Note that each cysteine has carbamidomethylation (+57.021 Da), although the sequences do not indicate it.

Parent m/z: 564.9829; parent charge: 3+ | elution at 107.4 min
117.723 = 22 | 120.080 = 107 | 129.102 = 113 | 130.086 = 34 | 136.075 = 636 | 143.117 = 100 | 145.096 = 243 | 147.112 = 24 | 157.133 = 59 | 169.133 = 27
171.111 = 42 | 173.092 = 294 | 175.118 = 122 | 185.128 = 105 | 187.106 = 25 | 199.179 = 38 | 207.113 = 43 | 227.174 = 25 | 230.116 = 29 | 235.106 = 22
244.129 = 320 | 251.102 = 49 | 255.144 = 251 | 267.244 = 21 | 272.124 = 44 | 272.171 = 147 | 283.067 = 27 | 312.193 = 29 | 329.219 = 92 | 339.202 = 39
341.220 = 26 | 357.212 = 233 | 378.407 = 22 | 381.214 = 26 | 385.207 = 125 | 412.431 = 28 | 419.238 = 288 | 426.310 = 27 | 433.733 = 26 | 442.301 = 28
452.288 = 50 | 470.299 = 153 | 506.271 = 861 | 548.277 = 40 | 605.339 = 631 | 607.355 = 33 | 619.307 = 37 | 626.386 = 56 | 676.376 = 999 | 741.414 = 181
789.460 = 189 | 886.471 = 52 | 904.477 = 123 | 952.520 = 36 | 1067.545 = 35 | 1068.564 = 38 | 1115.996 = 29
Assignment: TAALIGVDYLAVSFPR
How sure: 99%
PTMs: none
Mass error: +1.3 ppm
From protein: Pyruvate kinase II (pykA, P21599)
Location: 184-199
Organism: Escherichia coli
Measured neutral mass: 1691.927 Da
Stretches of unproven order: T1-A2, G6-V7
Annotated peaks:
117.723 = 22 (?) | 120.080 = 107 (F immonium) | 129.102 = 113 (?) | 130.086 = 34 (?) | 136.075 = 636 (Y immonium) | 143.117 = 100 (int. IG-CO) | 145.096 = 243 (a2) | 147.112 = 24 (?) | 157.133 = 59 (int. AL-CO) | 169.133 = 27 (?)
171.111 = 42 (int. IG) | 173.092 = 294 (b2) | 175.118 = 122 (y1) | 185.128 = 105 (int. AL) | 187.106 = 25 (int. VS) | 199.179 = 38 (int. LI-CO) | 207.113 = 43 (int. SF-CO) | 227.174 = 25 (int. LI) | 230.116 = 29 (?) | 235.106 = 22 (int. SF)
244.129 = 320 (b3) | 251.102 = 49 (?) | 255.144 = 251 (y2-NH3) | 267.244 = 21 (?) | 272.124 = 44 (int. GVD) | 272.171 = 147 (y2) | 283.067 = 27 (?) | 312.193 = 29 (?) | 329.219 = 92 (a4) | 339.202 = 39 (b4-H2O)
341.220 = 26 (?) | 357.212 = 233 (b4) | 378.407 = 22 (?) | 381.214 = 26 (?) | 385.207 = 125 (int. IGVD) | 412.431 = 28 (?) | 419.238 = 288 (y3) | 426.310 = 27 (?) | 433.733 = 26 (?) | 442.301 = 28 (a5)
452.288 = 50 (b5-H2O) | 470.299 = 153 (b5) | 506.271 = 861 (y4) | 548.277 = 40 (?) | 605.339 = 631 (y5) | 607.355 = 33 (?) | 619.307 = 37 (?) | 626.386 = 56 (b7) | 676.376 = 999 (y6) | 741.414 = 181 (b8)
789.460 = 189 (y7) | 886.471 = 52 (b9-H2O) | 904.477 = 123 (b9) | 952.520 = 36 (y8) | 1067.545 = 35 (y9) | 1068.564 = 38 (?) | 1115.996 = 29 (?)

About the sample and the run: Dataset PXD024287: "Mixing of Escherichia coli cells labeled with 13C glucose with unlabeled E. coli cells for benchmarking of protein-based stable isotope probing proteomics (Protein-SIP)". Species: Escherichia coli. Sample details: strain: K-12; material: cell pellet; medium: M9 minimal medium with glucose. Digested with trypsin. Mass spectrometer: Q Exactive Plus. Fragmentation method: HCD.